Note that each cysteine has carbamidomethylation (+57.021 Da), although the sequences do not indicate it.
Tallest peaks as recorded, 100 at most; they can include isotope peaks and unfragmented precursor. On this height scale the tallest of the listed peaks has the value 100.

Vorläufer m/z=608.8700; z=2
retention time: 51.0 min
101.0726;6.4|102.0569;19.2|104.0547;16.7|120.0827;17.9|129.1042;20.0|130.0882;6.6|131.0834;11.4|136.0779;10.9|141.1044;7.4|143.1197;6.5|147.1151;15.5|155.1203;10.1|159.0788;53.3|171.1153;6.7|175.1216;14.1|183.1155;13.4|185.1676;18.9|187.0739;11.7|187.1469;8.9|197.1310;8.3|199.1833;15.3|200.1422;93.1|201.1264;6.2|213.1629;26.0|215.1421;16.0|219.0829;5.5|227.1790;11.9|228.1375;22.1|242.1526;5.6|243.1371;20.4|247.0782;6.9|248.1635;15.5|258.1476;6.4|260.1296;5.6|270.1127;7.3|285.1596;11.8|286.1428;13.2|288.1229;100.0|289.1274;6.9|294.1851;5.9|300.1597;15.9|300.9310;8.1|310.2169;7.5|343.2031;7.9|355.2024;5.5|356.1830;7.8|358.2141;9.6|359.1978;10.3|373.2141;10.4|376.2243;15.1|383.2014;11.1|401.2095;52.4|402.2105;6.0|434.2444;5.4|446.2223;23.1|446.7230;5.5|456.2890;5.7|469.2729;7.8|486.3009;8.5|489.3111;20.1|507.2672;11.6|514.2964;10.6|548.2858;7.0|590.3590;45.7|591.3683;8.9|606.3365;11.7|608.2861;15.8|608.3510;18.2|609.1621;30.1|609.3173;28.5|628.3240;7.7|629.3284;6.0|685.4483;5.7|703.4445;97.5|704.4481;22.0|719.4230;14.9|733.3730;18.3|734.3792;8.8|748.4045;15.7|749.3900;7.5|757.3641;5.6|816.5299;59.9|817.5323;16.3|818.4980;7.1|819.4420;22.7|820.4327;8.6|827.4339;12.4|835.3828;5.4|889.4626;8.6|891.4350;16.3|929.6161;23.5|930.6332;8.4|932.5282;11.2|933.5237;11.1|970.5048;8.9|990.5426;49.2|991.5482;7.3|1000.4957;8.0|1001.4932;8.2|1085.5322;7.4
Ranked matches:
1. TGELILTLQTK - 0.99
Calculated monoisotopic mass: 1215.7075 Da | Mass error: +14.8 ppm | Matched intensity: 44% | Cleavages seen: 9 of 10 | Protein match: YhgE/Pip domain-containing protein (MX635_01575, A0AAW8RBW9) | Protein positions: 265-275 | Protein's organism: Carnobacterium divergens | Neutral mass: 1215.725 Da
Interpreted peaks:
mz,ion
101.0726,imm. Q
102.0569,imm. E
129.1042,y1-H2O+
130.0882,y1-NH3+
131.0834,a2+
147.1151,y1+
159.0788,b2+
248.1635,y2+
260.1296,a3+
270.1127,b3-H2O+
288.1229,b3+
289.1274,b3+ iso1
300.1597,internal GEL
343.2031,internal TLQ
358.2141,y3-H2O+
359.1978,y3-NH3+
373.2141,a4+
376.2243,y3+
383.2014,b4-H2O+
401.2095,b4+
402.2105,b4+ iso1
456.2890,internal LTLQ
486.3009,a5+
489.3111,y4+
514.2964,b5+
590.3590,y5+
703.4445,y6+
704.4481,y6+ iso1
816.5299,y7+
817.5323,y7+ iso1
929.6161,y8+

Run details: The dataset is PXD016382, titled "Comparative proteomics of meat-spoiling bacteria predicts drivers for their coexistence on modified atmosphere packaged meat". Experimental condition: material: bacterial cells; medium: meat simulation medium; time: exponential growth phase. The digestion used trypsin. Fragmentation: HCD; instrument: Q Exactive HF-X.